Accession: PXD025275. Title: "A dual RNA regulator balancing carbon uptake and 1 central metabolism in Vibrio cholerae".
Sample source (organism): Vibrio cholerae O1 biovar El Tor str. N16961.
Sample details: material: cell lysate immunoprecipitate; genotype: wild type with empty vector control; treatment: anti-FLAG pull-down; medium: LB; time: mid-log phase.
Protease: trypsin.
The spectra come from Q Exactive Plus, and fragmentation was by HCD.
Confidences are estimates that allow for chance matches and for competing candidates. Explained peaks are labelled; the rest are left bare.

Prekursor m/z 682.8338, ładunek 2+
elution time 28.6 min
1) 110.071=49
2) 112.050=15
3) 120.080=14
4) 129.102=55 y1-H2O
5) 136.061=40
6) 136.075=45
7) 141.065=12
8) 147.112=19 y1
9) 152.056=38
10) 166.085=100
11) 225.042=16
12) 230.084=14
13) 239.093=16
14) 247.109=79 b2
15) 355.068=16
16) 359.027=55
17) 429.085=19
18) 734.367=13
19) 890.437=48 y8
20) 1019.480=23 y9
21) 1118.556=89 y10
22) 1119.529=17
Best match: VM[+15.9949]VEGEDETLVK
Probability: 90%
Other candidates: nothing close
Mods: oxidation on M2; Formula: C57H97N13O23S; Monoisotopic mass: 1363.6541 Da; Bonds covered: 4 of 11; Precursor neutral mass: 1363.653 Da; Residues the ladder does not order: V1-M2, G5-V11